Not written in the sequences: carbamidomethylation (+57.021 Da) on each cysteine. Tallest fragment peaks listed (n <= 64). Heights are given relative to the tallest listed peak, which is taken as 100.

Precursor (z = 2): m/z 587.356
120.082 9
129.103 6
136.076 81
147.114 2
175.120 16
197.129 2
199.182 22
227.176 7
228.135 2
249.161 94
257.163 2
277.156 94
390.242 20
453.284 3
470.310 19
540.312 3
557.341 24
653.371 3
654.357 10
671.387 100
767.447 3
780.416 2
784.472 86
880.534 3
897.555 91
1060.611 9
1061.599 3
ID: LYLINSPVVR [99%]
PTMs: none
Elemental formula: C55H92N14O14
Intensity explained: 97%
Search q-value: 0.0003
Order not fixed by the main ion series: P7-V9
What each peak is: y6 671.387, a2 249.161, b2 277.156, y8 897.555, y7 784.472, immonium Y 136.076, y5 557.341, int(LI-CO) 199.182, b3 390.242, y4 470.310, y1 175.120, y6-NH3 654.357, y9 1060.611, int(LI) 227.176, y4-NH3 453.284, y6-H2O 653.371, y8-NH3 880.534, y7-NH3 767.447, y5-NH3 540.312, int(PV) 197.129, y2-NH3 257.163, int(IN) 228.135

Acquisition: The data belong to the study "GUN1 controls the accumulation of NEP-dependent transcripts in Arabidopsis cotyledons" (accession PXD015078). Sample origin: Arabidopsis thaliana. The enzyme used for digestion was trypsin. Mass spectrometer used: Q Exactive.